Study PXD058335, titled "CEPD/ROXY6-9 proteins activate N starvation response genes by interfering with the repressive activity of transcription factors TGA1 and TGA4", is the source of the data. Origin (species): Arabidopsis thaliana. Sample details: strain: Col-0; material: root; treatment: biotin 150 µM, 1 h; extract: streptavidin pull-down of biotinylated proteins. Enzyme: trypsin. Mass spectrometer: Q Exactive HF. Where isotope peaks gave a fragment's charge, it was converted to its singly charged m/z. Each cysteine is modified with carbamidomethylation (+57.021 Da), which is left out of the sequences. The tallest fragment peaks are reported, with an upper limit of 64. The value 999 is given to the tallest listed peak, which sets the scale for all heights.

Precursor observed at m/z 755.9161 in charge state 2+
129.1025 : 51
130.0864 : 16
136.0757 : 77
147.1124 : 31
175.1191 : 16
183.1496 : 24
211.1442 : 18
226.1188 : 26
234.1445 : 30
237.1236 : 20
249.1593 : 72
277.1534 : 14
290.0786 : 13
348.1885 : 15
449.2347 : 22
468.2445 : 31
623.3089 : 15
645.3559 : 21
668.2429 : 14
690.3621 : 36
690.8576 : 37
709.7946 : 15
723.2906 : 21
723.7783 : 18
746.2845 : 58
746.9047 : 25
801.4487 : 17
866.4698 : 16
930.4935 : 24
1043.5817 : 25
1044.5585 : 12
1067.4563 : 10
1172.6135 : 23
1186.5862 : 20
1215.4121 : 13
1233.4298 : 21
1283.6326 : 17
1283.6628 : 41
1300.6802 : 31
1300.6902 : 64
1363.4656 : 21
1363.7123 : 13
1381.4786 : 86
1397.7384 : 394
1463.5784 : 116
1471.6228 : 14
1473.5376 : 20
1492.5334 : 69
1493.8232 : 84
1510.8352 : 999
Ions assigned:
147.1124  y1
234.1445  y2
348.1885  y3
449.2347  y4
645.3559  y6
801.4487  y7
930.4935  y8
1043.5817  y9
1172.6135  y10
1300.6902  y11
1397.7384  y12
211.1442  b2
468.2445  b4
866.4698  b7
129.1025  y1-H2O
130.0864  y1-NH3
1283.6628  y11-NH3
690.3621  y12-H2O++
690.8576  y12-NH3++
183.1496  a2
746.9047  precursor-H2O++
Proposed peptide: LPQEIERPVTNSK
Posterior probability: 99%
Alternative assignments: -
PTMs: none
Formula: C65H111N19O22
Mass error: +1.7 ppm
Share of listed intensity explained: 33%
Order taken from the database: P8-V9